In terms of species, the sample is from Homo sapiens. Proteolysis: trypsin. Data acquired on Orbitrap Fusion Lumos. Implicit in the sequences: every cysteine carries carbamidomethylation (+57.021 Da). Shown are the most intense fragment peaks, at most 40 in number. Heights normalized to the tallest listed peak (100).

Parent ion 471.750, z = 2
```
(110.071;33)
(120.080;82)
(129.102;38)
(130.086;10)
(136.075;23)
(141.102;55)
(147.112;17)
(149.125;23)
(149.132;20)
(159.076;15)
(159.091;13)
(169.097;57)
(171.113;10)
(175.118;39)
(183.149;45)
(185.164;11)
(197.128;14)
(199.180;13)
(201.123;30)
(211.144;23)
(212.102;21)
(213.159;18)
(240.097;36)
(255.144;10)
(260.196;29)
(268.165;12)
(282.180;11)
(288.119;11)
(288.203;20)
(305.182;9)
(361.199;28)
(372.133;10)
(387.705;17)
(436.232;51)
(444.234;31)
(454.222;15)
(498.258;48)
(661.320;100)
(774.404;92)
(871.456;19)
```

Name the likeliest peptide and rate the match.
APLYHWR [0.99]

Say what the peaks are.
- 110.071: imm. H
- 136.075: imm. Y
- 141.102: a2
- 159.091: imm. W
- 169.097: b2
- 175.118: y1
- 183.149: int. PL-CO
- 211.144: int. PL
- 282.180: b3
- 361.199: y2
- 387.705: y5^2
- 436.232: y6^2
- 498.258: y3
- 661.320: y4
- 774.404: y5
- 871.456: y6

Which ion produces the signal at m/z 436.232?
m/z 436.232 is y6^2: the last 6 residues (PLYHWR), charge 2+.

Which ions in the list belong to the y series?
y1, y2, y3, y4, y5 and y6.

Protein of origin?
Integrin alpha-8 (ITGA8, P53708), residues 151 to 157 (not unique: other genes encoding it, 1).

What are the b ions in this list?
b2 and b3.